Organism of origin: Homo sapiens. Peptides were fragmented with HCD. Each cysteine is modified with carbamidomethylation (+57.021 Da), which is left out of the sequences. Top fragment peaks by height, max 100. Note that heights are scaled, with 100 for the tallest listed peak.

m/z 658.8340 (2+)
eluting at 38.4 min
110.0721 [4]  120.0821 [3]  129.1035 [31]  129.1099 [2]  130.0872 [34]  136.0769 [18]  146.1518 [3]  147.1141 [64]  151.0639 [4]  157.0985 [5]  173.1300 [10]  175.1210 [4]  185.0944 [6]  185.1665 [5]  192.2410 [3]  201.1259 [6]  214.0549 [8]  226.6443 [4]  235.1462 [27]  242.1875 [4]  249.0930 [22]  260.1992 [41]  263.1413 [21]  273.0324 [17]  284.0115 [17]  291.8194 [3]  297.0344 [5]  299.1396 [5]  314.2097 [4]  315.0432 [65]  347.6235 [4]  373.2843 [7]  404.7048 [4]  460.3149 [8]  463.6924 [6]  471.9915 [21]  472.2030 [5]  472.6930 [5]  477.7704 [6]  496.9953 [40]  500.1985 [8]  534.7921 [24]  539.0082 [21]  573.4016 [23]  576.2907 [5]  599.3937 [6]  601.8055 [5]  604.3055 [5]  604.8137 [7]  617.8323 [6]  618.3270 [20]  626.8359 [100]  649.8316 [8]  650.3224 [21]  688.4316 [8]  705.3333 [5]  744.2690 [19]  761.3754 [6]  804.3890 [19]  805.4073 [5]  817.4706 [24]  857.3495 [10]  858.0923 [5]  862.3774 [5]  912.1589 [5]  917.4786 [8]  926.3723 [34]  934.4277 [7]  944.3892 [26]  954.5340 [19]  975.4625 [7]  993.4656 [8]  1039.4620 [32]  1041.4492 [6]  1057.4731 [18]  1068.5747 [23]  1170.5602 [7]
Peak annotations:
110.0721  H immonium
129.1035  y1-H2O
130.0872  y1-NH3
147.1141  y1
173.1300  int(LS-CO)
185.0944  b2-CH4SO
201.1259  int(LS)
242.1875  y2-H2O
249.0930  b2
260.1992  y2
299.1396  b3-CH4SO
314.2097  int(LSL)
373.2843  y3
460.3149  y4
463.6924  b8-H2O^2
472.2030  a4
472.6930  b8^2
477.7704  y8^2
500.1985  b4
534.7921  y9^2
573.4016  y5
626.8359  precursor-CH4SO^2
649.8316  precursor-H2O^2
650.3224  precursor-NH3^2
688.4316  y6
744.2690  b6
817.4706  y7
857.3495  b7
926.3723  b8-H2O
944.3892  b8
954.5340  y8
993.4656  b9-CH4SO
1039.4620  b9-H2O
1057.4731  b9
1068.5747  y9
1170.5602  b10
Match: TM(+15.99)NHEDLSLLK
Assignment confidence: almost certain
Could also be: -
Formula: C55H93N15O20S; Matched intensity: 61%; Organism: Homo sapiens; Measured neutral mass: 1315.653 Da